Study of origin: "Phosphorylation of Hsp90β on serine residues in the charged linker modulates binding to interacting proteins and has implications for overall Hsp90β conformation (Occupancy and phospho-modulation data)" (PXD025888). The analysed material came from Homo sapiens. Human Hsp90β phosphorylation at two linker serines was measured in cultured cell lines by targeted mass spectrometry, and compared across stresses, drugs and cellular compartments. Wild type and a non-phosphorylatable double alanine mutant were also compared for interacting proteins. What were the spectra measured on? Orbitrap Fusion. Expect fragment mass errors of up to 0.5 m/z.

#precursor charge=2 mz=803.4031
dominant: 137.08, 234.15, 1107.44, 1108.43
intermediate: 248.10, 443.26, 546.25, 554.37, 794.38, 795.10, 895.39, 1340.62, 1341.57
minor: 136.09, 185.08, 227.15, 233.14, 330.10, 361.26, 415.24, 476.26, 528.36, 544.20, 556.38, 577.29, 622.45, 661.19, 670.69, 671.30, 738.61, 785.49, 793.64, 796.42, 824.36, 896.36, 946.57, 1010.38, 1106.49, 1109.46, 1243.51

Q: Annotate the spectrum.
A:
185.08: y1 +R(+10.01)
415.24: y3 +MV
546.25: y4 +M
661.19: y5 +D
824.36: y6 +Y
895.39: y7 +A
1010.38: y8 +D
1107.44: y9 +P
554.37: y9++
1243.51: y10 +K(+8.01)
622.45: y10++
1340.62: y11 +P
671.30: y11++
528.36: y4-H2O
248.10: b2-H2O
794.38: precursor-H2O++
795.10: precursor-NH3++
136.09: imm. Y
896.36: y7 M+1
1108.43: y9 M+1
1341.57: y11 M+1

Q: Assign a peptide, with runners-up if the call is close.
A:
- EK(+8.01)PK(+8.01)PDAYDMMVR(+10.01): secure, 99%

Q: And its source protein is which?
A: Nucleolar protein 14 (NOP14, P78316), residues 246 to 258.

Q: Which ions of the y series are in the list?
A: y1, y3, y4, y5, y6, y7, y8, y9, y10 and y11.

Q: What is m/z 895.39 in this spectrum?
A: The peak at m/z 895.39 is assigned to y7, which represents the last 7 residues (AYDMMVR), charge 1+.